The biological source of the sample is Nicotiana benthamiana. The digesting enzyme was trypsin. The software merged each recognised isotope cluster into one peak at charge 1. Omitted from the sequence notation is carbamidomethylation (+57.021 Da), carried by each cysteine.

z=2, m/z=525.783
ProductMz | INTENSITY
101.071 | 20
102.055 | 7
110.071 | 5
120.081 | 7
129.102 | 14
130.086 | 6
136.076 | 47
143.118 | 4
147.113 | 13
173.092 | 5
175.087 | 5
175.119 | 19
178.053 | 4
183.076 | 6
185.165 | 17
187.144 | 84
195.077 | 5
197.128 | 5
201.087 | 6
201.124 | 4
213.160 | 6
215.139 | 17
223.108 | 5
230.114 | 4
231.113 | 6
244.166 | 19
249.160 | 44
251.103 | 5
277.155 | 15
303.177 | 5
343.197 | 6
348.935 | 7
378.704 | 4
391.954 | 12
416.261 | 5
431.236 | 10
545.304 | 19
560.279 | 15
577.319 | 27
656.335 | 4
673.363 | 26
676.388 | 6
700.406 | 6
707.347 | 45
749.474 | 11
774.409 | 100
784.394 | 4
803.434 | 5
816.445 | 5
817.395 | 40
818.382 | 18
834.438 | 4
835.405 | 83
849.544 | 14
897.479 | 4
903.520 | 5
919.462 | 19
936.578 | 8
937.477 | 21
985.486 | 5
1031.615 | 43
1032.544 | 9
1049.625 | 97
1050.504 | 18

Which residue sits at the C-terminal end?
R = arginine.

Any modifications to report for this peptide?
No, none.

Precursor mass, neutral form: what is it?
It is 1049.551 Da, since (m/z − 1.00728) × 2 gives that value.

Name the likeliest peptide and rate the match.
* LYTQEQLR	99%

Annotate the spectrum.
774.409 (y6), 136.076 (imm. Y), 249.160 (a2), 673.363 (y5), 937.477 (y7), 101.071 (imm. Q), 545.304 (y4), 919.462 (y7-H2O), 175.119 (y1), 277.155 (b2), 102.055 (imm. E), 416.261 (y3), 656.335 (y5-NH3), 378.704 (y6-H2O 2+)

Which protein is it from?
Transcription factor (LOC104246317, A0A1U7YNK1, Nicotiana sylvestris), residues 641 to 648 (not unique: other genes encoding it, 3).

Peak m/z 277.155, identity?
That peak, m/z 277.155, is b2: the first 2 residues (LY), charge 1+.

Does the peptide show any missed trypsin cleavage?
No site was missed.

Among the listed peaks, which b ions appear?
b2.